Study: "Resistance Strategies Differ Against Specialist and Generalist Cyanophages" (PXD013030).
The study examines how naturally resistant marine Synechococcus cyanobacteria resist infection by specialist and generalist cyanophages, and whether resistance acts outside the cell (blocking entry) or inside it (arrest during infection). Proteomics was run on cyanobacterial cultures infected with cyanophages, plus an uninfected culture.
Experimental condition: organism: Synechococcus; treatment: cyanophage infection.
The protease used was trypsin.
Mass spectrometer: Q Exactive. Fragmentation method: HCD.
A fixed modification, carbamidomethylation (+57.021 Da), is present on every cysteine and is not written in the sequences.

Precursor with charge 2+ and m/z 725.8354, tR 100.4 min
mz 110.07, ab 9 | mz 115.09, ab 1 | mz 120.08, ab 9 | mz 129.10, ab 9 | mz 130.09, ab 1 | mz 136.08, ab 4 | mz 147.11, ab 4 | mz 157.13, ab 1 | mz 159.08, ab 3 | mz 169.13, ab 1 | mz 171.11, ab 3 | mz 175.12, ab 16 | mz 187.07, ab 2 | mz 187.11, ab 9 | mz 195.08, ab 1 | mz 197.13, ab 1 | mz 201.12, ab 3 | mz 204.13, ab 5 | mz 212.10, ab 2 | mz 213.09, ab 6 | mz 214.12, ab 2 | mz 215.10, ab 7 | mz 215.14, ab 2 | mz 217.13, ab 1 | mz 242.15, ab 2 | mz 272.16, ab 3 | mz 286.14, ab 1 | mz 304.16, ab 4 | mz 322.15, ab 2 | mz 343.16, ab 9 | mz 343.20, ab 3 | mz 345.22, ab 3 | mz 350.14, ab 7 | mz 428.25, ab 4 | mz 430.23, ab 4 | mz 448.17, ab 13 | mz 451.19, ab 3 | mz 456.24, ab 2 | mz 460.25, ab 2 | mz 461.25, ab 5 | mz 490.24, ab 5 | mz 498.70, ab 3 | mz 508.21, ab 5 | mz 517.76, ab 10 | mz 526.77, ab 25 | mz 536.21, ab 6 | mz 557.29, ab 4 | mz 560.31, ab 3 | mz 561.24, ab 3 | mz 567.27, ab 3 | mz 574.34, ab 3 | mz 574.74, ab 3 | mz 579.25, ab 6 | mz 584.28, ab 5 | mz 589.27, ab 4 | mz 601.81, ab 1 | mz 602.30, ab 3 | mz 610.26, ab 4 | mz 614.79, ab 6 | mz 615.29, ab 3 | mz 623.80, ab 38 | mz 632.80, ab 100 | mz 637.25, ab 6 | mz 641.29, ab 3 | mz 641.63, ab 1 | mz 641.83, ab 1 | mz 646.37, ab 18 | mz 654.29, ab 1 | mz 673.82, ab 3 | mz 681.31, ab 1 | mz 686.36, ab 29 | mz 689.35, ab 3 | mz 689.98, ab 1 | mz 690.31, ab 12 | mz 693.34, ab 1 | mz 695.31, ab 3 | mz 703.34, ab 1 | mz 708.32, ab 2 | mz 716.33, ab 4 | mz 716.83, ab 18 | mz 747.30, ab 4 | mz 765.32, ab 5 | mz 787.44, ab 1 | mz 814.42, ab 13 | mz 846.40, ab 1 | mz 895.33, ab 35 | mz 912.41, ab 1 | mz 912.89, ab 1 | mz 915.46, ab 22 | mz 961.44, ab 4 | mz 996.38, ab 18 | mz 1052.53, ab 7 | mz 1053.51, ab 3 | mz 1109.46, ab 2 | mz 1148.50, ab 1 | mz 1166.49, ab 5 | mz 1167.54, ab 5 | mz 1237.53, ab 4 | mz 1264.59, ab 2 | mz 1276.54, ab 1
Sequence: ADPDHTQPVWER
How sure: secure
Chemical formula: C63H91N19O21; Theoretical neutral mass: 1449.6637 Da; Bond coverage: 10 of 11; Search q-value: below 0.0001
Fragment matches: 110.07 is immonium H, 159.08 is a2, 169.13 is int(PV-CO), 175.12 is y1, 187.07 is b2, 197.13 is int(PV), 213.09 is int(DP), 304.16 is y2, 350.14 is int(PDH), 451.19 is int(PDHT), 490.24 is y3, 508.21 is a5, 517.76 is y8-H2O++, 526.77 is y8++, 536.21 is b5, 579.25 is int(PDHTQ), 584.28 is y9++, 623.80 is y10-H2O++, 632.80 is y10++, 637.25 is b6, 681.31 is y11-H2O++, 686.36 is y5, 690.31 is y11++, 716.83 is prec-H2O++, 747.30 is b7-H2O, 765.32 is b7, 814.42 is y6, 915.46 is y7, 961.44 is b9, 1052.53 is y8, 1167.54 is y9, 1264.59 is y10, 1276.54 is b11